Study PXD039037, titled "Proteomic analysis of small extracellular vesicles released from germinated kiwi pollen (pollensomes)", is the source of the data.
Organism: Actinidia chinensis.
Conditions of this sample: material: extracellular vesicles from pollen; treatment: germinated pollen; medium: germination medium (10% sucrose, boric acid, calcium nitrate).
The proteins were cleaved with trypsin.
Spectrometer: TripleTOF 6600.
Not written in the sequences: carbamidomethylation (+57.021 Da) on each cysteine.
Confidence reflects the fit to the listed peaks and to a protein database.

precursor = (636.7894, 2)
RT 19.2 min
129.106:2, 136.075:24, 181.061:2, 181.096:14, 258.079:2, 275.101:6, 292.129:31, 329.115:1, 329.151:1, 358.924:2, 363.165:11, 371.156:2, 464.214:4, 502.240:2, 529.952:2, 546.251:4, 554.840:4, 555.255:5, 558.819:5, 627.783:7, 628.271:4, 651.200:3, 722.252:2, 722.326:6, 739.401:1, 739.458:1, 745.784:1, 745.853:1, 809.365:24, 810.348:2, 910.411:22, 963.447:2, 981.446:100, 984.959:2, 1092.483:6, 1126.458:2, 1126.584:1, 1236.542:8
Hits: {"YQATSCCAALK": "99%"}
Modified residues: only the fixed ones; Molecular formula: C52H85N15O18S2; Calculated monoisotopic mass: 1271.5638 Da; Error: +0.3 ppm; Share of listed intensity explained: 80%; Backbone bonds with an ion: 6 of 10; Measured neutral mass: 1271.564 Da
Annotation: 722.326 = y6 | 809.365 = y7 | 910.411 = y8 | 981.446 = y9 | 555.255 = y10^2 | 292.129 = b2 | 363.165 = b3 | 464.214 = b4 | 1126.458 = b10 | 963.447 = y9-H2O | 1092.483 = y10-NH3 | 546.251 = y10-H2O^2 | 275.101 = b2-NH3 | 627.783 = prec-H2O^2 | 628.271 = prec-NH3^2 | 136.075 = imm Y